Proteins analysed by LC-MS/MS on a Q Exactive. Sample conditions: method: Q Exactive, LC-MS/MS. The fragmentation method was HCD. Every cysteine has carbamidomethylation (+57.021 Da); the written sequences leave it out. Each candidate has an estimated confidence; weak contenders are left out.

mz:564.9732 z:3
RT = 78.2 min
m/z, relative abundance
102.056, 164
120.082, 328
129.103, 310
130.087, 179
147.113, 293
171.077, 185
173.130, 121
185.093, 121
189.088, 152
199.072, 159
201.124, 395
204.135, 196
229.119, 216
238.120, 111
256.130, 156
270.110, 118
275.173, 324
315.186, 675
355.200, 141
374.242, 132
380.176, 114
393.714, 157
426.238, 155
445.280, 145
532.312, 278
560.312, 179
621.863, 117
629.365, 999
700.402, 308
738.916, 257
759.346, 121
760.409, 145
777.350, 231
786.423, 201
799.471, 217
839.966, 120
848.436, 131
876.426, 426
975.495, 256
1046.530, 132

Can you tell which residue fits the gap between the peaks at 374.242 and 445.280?
The spacing comes out at 71.038. That corresponds to alanine (A), residue mass 71.037.

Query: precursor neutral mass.
The m/z less the proton mass (1.00728), all multiplied by 3, is 1691.898 Da.

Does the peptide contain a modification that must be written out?
No modification to report.

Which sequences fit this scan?
#1 ESSFSRTVVAPSAVAGK (confidence 99%)

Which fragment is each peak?
102.056 [a1] | 120.082 [immonium F] | 129.103 [y1-H2O] | 130.087 [y1-NH3] | 147.113 [y1] | 173.130 [internal TV-CO] | 185.093 [internal PS] | 189.088 [a2] | 199.072 [b2-H2O] | 201.124 [internal TV] | 204.135 [y2] | 238.120 [internal APS-H2O] | 256.130 [internal APS] | 275.173 [y3] | 315.186 [y7++] | 355.200 [internal VAPS] | 374.242 [y4] | 426.238 [internal PSAVA] | 445.280 [y5] | 532.312 [y6] | 621.863 [y13++] | 629.365 [y7] | 700.402 [y8] | 738.916 [y15++] | 777.350 [b7-H2O] | 799.471 [y9] | 876.426 [b8-H2O] | 975.495 [b9-H2O] | 1046.530 [b10-H2O]

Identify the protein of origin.
NADH dehydrogenase [ubiquinone] 1 beta subcomplex subunit 11, mitochondrial (NDUFB11, Q9NX14), residues 30 to 46.

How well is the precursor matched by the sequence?
The theoretical m/z is 564.9687, which gives an error of +8.0 ppm.

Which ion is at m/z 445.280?
m/z 445.280, ion y5, the last 5 residues (AVAGK), charge 1+.

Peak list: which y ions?
y1, y2, y3, y4, y5, y6, y7, y8, y9, y13 and y15.